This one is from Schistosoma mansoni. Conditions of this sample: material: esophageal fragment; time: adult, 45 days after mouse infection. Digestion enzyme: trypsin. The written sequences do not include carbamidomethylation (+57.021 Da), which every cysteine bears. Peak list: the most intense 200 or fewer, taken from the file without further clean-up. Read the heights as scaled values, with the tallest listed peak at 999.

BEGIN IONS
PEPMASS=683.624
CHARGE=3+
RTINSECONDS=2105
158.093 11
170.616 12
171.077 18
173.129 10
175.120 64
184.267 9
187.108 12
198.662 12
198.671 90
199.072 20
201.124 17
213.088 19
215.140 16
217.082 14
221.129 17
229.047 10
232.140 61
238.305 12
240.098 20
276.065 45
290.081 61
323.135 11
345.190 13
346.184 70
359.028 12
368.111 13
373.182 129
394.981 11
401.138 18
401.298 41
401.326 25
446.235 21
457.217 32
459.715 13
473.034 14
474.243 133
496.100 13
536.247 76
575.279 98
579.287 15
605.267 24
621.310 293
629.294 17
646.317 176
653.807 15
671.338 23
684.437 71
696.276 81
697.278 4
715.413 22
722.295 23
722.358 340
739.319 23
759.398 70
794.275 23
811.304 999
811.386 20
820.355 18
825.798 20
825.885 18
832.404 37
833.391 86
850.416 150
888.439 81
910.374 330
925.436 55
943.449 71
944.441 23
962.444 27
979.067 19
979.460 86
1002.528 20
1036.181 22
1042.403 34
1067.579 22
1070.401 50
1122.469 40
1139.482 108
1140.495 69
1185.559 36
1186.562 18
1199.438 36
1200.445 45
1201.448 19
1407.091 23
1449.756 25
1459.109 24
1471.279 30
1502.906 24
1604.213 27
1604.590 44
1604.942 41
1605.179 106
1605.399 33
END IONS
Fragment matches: y1-NH3 (158.093), y1 (175.120), int TD-H2O (199.072), int TD (217.082), y2 (232.140), int CD (276.065), int CE (290.081), a3 (345.190), y3 (346.184), b3 (373.182), y4-NH3 (457.217), y4 (474.243), b4 (536.247), y5 (621.310), b5 (696.276), b5 M+1 (697.278), y6 (722.358), b6-NH3 (794.275), b6 (811.304), y7-H2O (832.404), y7-NH3 (833.391), y7 (850.416), b7 (910.374), y8 (979.460), a8 (1042.403), b8 (1070.401), y9-NH3 (1122.469), y9 (1139.482), y9 M+1 (1140.495), b9 (1199.438), b9 M+1 (1200.445), b9 M+2 (1201.448)
ID: RTDYCDVCEQTFQNGR, probability 0.99
Monoisotopic mass: 2047.8476 Da
Backbone bonds with an ion: 13 of 15
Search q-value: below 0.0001
Source protein: C2H2-type domain-containing protein (A0A5K4F0M7)
Protein's organism: Schistosoma mansoni
Neutral mass: 2047.850 Da
Residues whose order the peaks leave open: R1-D3